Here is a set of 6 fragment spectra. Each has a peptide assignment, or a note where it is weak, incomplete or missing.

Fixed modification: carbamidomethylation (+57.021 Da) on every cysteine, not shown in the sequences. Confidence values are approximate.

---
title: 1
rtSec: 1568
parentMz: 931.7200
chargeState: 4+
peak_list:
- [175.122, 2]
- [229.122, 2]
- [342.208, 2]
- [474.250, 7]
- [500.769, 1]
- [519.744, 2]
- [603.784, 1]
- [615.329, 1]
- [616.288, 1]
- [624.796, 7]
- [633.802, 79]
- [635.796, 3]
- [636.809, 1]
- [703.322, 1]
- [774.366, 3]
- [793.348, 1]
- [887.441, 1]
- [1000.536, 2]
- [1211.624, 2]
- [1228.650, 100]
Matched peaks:
y1	175.122
ID internal	229.122
IDL internal	342.208
y4	474.250
y9++	500.769
y6	703.322
y7	774.366
y8	887.441
y9	1000.536
y11-NH3	1211.624
b13	1228.650
Putative peptide: DVGTVVGIDLGTTYSCVGVFKNGRVEIIANDQGNR (prob. 60%); alternatively anything else (prob. 40%)

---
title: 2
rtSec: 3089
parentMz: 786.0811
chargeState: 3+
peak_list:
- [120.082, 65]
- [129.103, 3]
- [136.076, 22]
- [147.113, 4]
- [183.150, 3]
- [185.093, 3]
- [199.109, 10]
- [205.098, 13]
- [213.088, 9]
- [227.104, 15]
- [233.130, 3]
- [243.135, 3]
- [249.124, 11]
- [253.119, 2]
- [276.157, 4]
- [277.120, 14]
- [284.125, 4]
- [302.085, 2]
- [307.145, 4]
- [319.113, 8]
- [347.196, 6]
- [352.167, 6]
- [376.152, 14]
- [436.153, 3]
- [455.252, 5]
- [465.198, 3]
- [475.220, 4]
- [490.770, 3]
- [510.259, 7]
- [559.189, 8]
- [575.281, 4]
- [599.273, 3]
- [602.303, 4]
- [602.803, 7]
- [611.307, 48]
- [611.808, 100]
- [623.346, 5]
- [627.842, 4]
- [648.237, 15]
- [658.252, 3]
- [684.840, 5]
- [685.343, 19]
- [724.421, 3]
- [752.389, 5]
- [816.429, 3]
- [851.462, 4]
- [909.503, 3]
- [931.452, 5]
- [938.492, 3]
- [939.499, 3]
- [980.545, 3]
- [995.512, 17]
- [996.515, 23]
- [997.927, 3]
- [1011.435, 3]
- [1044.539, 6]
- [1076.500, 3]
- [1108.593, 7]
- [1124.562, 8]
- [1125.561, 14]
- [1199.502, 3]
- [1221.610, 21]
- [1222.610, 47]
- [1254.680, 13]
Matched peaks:
immonium F	120.082
y1-H2O	129.103
immonium Y	136.076
y1	147.113
y2	276.157
PEG internal	284.125
y3	347.196
FGF internal	352.167
y4	510.259
PEGSVE internal	599.273
y11-H2O++	602.303
y11++	611.307
y5	623.346
y12++	684.840
y6	752.389
y7	851.462
y8	938.492
y8 13C	939.499
y9	995.512
b18-H2O++	996.515
y10	1124.562
y11	1221.610
Putative peptide: TAVVQ[Deamidated]KRFGFPEGSVELYAEK (prob. 95%); alternatively TAVVQKRFGFPEGSVELYAEK at M+1 (prob. 5%)
A deamidated peptide is hard to tell from a heavier isotope of the unmodified one.
Modifications: deamidation on Q5; Matched intensity: 40%; Organism: Homo sapiens; Order taken from the database: T1-G9

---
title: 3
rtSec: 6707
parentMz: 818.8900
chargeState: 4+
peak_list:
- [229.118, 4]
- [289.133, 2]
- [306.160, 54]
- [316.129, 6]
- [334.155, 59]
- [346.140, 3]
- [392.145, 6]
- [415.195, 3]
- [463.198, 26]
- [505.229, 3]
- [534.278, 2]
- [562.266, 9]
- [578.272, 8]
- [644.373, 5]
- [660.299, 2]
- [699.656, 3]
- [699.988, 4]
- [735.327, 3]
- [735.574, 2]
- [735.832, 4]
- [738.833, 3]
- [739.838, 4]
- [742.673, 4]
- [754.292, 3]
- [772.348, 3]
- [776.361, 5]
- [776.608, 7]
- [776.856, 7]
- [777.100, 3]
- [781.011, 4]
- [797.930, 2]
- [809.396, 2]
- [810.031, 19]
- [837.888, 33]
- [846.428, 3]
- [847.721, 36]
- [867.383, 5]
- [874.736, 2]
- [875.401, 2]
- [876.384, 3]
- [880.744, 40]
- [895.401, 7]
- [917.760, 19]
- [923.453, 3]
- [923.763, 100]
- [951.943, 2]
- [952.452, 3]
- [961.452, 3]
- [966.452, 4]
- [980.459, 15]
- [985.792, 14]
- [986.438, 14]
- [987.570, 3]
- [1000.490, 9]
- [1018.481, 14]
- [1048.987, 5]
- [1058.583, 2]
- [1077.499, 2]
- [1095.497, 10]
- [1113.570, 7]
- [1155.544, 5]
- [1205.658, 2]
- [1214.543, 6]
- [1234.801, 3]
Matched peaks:
EV internal	229.118
FW-CO internal	306.160
WE internal	316.129
FW internal	334.155
WEV internal	415.195
FWE internal	463.198
FWEV internal	562.266
y10++	578.272
y5	644.373
y19+++	699.656
y19+++ 13C	699.988
y13++	738.833
y20+++	742.673
y27++++	776.361
y27++++ 13C	776.608
y27++++ 13C2	776.856
y21+++	781.011
y22+++	810.031
y15++	837.888
y7	846.428
y23+++	847.721
y24+++	880.744
y16++	895.401
y25+++	923.763
y17++	951.943
y17++ 13C	952.452
y8	961.452
y18++	980.459
y26+++	985.792
y9	1018.481
y19++	1048.987
y10	1155.544
y22++	1214.543
Putative peptide: [Acetyl]-KFWEVISDEHGIDPTGTYHGDSDLQLDR (prob. 90%); alternatively K[Acetyl]FWEVISDEHGIDPTGTYHGDSDLQLDR (prob. 5%)
The fragments leave the site open.
Modifications: acetylation on the N-terminus; Matched intensity: 79%; Organism: Homo sapiens; Order taken from the database: P14-T15, G16-Y18, S22-D23, L24-R28

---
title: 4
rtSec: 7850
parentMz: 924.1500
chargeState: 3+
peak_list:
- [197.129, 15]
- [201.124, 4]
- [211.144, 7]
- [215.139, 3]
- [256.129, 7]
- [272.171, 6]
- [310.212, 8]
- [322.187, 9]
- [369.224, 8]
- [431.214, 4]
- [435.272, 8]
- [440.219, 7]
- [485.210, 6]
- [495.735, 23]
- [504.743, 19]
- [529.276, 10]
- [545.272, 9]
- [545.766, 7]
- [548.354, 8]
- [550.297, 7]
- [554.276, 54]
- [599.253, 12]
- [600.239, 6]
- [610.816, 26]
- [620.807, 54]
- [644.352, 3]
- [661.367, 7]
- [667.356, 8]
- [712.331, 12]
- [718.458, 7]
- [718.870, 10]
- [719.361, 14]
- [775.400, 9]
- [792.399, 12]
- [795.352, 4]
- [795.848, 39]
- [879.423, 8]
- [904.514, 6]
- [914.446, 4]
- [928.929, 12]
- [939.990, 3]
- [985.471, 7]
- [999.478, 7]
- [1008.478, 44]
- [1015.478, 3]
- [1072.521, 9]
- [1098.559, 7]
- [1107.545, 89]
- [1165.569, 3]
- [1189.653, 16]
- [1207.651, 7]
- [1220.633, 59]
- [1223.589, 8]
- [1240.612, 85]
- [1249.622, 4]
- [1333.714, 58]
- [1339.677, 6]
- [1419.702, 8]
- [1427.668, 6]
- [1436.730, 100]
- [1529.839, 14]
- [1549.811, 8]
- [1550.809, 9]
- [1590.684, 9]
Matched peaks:
PV internal	197.129
LP internal	211.144
LPV internal	310.212
b3	322.187
b9-H2O++	431.214
b9++	440.219
y6	485.210
b10-H2O++	495.735
b10++	504.743
PAFNV internal	529.276
b11-H2O++	545.272
b11-NH3++	545.766
b5	550.297
b11++	554.276
y7	599.253
b12++	610.816
y13++	620.807
b13++	667.356
y8	712.331
y15++	718.870
y16++	775.400
b8	792.399
b9	879.423
b10	1008.478
y11	1072.521
b11	1107.545
b12	1220.633
y13-NH3	1223.589
y13	1240.612
b13	1333.714
y14	1339.677
y15-NH3	1419.702
y15	1436.730
b15	1529.839
y16	1549.811
y16 13C	1550.809
Putative peptide: HIADLAGNSEVILPVPAFNVINGGSHAG at M+1 (prob. 90%)
Modifications: none; Matched intensity: 79%; Organism: Homo sapiens; Order taken from the database: H1-A3, D4-L5, A6-N8, P16-A17, F18-V20, G23-G28

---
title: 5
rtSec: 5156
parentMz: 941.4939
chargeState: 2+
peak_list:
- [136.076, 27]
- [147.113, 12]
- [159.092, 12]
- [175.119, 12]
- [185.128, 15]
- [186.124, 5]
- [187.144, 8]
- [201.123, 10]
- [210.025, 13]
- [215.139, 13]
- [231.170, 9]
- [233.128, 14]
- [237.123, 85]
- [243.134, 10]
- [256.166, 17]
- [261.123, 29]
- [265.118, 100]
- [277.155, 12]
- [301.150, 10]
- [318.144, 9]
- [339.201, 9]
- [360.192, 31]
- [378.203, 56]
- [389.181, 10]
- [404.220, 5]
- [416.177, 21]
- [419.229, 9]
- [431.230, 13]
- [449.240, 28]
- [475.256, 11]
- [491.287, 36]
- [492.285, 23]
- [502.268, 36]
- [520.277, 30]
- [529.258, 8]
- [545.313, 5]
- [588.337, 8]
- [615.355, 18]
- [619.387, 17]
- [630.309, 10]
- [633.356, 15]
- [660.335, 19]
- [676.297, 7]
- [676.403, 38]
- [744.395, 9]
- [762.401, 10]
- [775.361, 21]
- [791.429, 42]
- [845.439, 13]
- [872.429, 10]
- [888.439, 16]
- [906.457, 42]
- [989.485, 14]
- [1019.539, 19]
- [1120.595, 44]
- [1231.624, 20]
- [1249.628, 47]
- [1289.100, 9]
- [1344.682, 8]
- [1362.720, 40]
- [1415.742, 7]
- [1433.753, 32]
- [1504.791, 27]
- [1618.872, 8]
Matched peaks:
immonium Y	136.076
LA internal	185.128
GK internal	186.124
TL-CO internal	187.144
TL internal	215.139
y2	231.170
PY-CO internal	233.128
a2	237.123
LE internal	243.134
LAA internal	256.166
PY internal	261.123
b2	265.118
YL internal	277.155
N[Deamidated]GK internal	301.150
b3-H2O	360.192
b3	378.203
DN[Deamidated]GK internal	416.177
YLAA internal	419.229
b4-H2O	431.230
b4	449.240
y4	491.287
a5	492.285
b5-H2O	502.268
b5	520.277
b6-H2O	615.355
y5	619.387
b6	633.356
y6	676.403
b7-H2O	744.395
b7	762.401
y7	791.429
b8-H2O	845.439
y8-H2O	888.439
y8	906.457
y9	1019.539
y10	1120.595
y11-H2O	1231.624
y11	1249.628
y12	1362.720
y13-H2O	1415.742
y13	1433.753
y14	1504.791
Putative peptide: TYLAALETLDN[Deamidated]GKPYVI (prob. 99%)
Modifications: deamidation on N11; Matched intensity: 83%; Organism: Homo sapiens; Order taken from the database: T1-Y2, P14-Y15, V16-I17

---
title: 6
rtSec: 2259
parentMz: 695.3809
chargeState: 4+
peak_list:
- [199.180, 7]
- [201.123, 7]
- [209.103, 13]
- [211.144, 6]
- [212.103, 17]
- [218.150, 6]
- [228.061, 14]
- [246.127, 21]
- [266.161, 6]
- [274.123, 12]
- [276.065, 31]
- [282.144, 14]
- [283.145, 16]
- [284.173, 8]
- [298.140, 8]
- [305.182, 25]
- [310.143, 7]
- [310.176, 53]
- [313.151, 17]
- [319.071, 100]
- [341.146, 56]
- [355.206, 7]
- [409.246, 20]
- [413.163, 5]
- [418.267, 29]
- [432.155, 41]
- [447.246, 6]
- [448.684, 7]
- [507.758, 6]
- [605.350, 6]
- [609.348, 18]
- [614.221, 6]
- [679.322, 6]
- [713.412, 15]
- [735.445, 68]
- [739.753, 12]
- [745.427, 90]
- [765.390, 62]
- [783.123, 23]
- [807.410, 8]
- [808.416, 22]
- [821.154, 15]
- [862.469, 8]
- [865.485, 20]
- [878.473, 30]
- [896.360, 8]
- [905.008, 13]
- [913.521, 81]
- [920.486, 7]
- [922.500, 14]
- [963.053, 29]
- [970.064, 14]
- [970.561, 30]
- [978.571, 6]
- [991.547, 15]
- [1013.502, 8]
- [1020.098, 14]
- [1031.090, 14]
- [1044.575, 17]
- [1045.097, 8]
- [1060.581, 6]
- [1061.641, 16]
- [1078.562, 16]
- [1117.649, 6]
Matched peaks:
y2	310.176
b2	319.071
y3	409.246
b3	432.155
y12++	735.445
y19+++	745.427
y20+++	783.123
y7	862.469
y16++	970.064
y16++ 13C	970.561
Putative peptide: [Carbamyl]-DCILPPTRPTDKPLRLPLQDVYK (prob. 90%)
Modifications: carbamylation on the N-terminus; Matched intensity: 34%; Order taken from the database: D1-C2, P5-T7, R8-D11, K12-L16, P17-D20, Y22-K23

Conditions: Species sampled: Homo sapiens. Fragmented by HCD.